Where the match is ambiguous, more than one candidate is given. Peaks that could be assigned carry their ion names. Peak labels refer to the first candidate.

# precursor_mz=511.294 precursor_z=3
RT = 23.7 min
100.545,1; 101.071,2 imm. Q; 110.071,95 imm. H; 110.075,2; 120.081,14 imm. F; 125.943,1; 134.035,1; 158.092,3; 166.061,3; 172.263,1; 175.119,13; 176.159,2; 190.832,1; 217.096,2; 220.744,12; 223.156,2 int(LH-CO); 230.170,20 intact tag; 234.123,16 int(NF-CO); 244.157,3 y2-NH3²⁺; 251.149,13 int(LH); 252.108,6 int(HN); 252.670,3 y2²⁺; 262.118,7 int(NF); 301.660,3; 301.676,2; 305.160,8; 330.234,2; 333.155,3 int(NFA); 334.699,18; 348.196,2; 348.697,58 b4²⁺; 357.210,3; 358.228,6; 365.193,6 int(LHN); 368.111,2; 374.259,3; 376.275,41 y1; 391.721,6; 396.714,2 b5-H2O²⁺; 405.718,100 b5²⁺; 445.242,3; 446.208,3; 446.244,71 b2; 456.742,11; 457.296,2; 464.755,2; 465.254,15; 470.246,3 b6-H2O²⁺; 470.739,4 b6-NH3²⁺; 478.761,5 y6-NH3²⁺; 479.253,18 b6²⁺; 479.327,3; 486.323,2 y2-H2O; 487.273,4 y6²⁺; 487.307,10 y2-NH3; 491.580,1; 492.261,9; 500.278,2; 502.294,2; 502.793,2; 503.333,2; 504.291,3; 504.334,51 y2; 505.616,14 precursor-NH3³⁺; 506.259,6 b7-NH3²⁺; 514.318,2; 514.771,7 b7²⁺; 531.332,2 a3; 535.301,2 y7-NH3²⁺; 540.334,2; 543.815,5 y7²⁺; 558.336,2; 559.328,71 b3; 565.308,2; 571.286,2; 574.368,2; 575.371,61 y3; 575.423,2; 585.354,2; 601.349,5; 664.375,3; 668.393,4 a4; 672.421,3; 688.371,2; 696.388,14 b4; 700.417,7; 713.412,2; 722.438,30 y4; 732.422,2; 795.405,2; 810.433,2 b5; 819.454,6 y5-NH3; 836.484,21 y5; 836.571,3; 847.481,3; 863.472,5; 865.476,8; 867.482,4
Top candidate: (+229.16)-TDLHNFAQK(+229.16)
Est. probability: 99%
Modifications: a TMT 6/10/11-plex tag on the N-terminus and a TMT 6/10/11-plex tag on K9
Intensity explained: 78%
Backbone bonds with an ion: 7 of 8
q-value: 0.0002
Species: Oceanidesulfovibrio marinus
Neutral mass: 1530.860 Da
Stretches of unproven order: T1-D2
Likely also present: (+229.16)-QVGSVFR [z=2] - 175.119 y1, 457.296 b2, 514.318 b3, 565.308 y5, 601.349 b4, 664.375 y6, 700.417 b5, 847.481 b6

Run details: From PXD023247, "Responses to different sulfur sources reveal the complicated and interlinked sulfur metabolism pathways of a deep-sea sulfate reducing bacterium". Taxon: Oceanidesulfovibrio marinus. Experimental condition: run type: fraction series; strain: CS1; material: cells. The proteins had been digested by trypsin. Data were collected with HCD fragmentation on Q Exactive Plus.